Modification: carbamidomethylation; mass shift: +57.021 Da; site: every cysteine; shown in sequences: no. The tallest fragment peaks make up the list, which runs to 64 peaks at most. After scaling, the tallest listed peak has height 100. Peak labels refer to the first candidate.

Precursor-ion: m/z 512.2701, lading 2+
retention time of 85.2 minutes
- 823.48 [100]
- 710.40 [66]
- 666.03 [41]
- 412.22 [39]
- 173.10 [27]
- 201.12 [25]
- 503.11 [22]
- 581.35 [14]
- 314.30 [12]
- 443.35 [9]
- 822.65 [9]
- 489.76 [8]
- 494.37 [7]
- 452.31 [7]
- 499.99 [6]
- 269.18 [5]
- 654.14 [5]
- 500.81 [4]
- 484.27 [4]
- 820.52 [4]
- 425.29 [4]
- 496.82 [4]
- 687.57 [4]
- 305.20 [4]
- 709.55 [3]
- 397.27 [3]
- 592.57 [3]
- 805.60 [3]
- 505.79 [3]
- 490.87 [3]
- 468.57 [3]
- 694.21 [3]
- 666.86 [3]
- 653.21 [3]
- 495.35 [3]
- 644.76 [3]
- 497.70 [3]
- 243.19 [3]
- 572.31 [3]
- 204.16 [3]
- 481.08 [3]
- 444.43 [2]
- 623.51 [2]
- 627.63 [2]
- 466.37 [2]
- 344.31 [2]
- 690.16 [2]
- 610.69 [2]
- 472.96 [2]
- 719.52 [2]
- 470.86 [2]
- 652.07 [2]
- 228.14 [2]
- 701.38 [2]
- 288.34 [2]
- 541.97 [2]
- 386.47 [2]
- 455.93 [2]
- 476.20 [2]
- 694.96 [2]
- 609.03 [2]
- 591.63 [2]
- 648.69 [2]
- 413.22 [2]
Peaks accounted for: a(2) (173.10), b(2) (201.12), y(2) (204.16), y(3) (305.20), b(3) (314.30), y(7)²⁺ (412.22), b(4)-H2O (425.29), b(4) (443.35), b(4) iso1 (444.43), y(4) (452.31), p-H2O²⁺ (503.11), b(5) (572.31), y(5) (581.35), y(6) (710.40), b(7) (820.52), y(7) (823.48)
Interpretation: SLIEQ(deam)FTGK
Match confidence: almost certain, 99%
Modified residues: deamidation on Q5 | Calculated mass: 1022.5284 Da | Intensity explained: 65% | Backbone bonds with an ion: 6 of 8 | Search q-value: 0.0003 | Source protein: Phenol-soluble modulin alpha 1 peptide (psmA1, P0C7Y5) | Location: 13-21 | Taxon: Staphylococcus aureus | Measured neutral mass: 1022.526 Da

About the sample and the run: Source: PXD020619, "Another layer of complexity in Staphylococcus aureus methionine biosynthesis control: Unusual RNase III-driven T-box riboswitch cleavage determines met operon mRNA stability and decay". The sample was prepared from Staphylococcus aureus subsp. aureus str. Newman. Sample conditions: strain: Newman; material: cells; medium: chemically defined medium without methionine; treatment: methionine addition after methionine deprivation; dose: 10 mM methionine; time: 240 min after methionine addition; method: Orbitrap Elite, label-free. The digestion used trypsin. Which fragmentation method? CID. The fragment scans are low resolution (about ±0.5 m/z).